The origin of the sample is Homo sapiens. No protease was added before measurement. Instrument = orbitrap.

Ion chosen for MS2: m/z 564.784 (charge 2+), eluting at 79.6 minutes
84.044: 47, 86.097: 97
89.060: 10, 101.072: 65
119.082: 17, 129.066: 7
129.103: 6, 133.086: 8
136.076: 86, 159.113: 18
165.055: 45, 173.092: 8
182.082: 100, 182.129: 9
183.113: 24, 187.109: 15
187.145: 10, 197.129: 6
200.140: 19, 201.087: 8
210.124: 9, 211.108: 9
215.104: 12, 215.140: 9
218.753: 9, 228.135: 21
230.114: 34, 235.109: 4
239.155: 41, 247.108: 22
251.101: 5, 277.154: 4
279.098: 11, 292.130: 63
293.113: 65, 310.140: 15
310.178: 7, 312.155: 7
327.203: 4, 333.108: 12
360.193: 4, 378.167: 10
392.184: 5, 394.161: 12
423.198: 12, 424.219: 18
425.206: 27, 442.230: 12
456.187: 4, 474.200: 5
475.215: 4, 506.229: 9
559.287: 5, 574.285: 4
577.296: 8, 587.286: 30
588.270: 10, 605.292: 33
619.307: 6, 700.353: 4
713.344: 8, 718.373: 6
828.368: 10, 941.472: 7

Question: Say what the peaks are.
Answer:
y_1	182.08
y_2	310.14
b_2	228.14
b_3	327.20
b_4	442.23
b_5	605.29
b_6	718.37
y_2-H2O	292.13
y_2-NH3	293.11
y_3-NH3	394.16
b_2-H2O	210.12
b_2-NH3	211.11
b_3-NH3	310.18
b_4-H2O	424.22
b_4-NH3	425.21
b_5-H2O	587.29
b_5-NH3	588.27
a_1	101.07
a_2	200.14
a_5	577.30
VD-CO internal	187.11
LT-CO internal	187.15
LT-H2O internal	197.13
VD internal	215.10
LT internal	215.14
TQ internal	230.11
DY-CO internal	251.10
YL internal	277.15
DY internal	279.10
VDY internal	378.17
DYL internal	392.18
immonium Q-NH3	84.04
immonium L/I	86.10
immonium Y	136.08

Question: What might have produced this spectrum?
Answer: {"QVVDYLTQY": "secure, 99%"}

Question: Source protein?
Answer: PAN2-PAN3 deadenylation complex catalytic subunit PAN2 (PAN2, Q504Q3), residues 1034 to 1042.

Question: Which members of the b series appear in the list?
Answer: b2, b3, b4, b5 and b6.

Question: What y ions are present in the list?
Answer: y1 and y2.